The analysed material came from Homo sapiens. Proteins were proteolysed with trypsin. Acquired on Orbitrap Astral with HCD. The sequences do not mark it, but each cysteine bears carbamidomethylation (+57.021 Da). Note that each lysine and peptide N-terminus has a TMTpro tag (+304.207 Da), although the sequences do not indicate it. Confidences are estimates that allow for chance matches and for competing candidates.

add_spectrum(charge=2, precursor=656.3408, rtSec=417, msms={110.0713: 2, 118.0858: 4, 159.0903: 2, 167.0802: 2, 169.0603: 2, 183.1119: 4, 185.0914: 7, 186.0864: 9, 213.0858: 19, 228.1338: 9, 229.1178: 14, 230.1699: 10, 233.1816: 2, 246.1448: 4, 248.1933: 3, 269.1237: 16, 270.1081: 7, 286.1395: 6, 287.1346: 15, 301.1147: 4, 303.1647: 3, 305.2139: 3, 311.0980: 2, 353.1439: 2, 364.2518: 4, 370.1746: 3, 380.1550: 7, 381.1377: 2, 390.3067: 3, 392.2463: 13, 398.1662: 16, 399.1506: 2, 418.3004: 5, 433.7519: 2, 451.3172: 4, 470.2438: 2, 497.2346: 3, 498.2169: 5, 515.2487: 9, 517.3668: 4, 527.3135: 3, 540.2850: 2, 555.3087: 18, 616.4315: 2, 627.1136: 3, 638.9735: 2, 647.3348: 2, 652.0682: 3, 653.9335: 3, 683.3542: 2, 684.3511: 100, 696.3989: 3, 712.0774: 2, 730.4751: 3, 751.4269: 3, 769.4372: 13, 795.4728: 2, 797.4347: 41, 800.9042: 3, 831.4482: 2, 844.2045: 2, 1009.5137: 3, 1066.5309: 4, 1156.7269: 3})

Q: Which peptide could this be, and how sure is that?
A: SYELPDGQV (confidence 0.99)

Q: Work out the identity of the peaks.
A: [(118.0858, "y1 +V"), (246.1448, "y2 +Q"), (303.1647, "y3 +G"), (515.2487, "y5 +PD"), (392.2463, "b1 +S"), (555.3087, "b2 +Y"), (684.3511, "b3 +E"), (797.4347, "b4 +L"), (1009.5137, "b6 +PD"), (1066.5309, "b7 +G"), (228.1338, "y2-H2O"), (229.1178, "y2-NH3"), (286.1395, "y3-NH3"), (497.2346, "y5-H2O"), (498.2169, "y5-NH3"), (364.2518, "a1"), (527.3135, "a2"), (769.4372, "a4"), (647.3348, "prec-H2O 2+"), (185.0914, "internal PD-CO"), (186.0864, "internal GQ"), (213.0858, "internal PD"), (270.1081, "internal PDG"), (301.1147, "internal DGQ"), (398.1662, "internal PDGQ"), (305.2139, "tag ion")]